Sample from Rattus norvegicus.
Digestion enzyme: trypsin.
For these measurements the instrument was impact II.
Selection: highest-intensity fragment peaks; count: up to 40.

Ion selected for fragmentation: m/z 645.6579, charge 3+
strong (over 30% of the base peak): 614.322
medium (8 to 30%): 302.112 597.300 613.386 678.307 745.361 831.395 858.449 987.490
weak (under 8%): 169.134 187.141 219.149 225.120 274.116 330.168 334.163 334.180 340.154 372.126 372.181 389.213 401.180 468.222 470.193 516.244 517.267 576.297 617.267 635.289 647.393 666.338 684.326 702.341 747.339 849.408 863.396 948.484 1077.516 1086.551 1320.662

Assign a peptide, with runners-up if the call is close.
TIDWVSFVEIMPQNQK
Certainty: 99%
Other contenders: n/a

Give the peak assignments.
614.322 y5, 745.361 y6, 831.395 b7-H2O, 597.300 b5-H2O, 302.112 internal-DW, 858.449 y7, 987.490 y8, 330.168 b3, 849.408 b7, 1086.551 y9, 274.116 internal-DW-CO, 389.213 y3, 684.326 b6-H2O, 372.181 y3-NH3, 187.141 a2, 517.267 y4, 1077.516 b9, 702.341 b6, 948.484 b8, 516.244 b4, 401.180 internal-DWV, 1320.662 y11

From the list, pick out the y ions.
y3, y4, y5, y6, y7, y8, y9 and y11.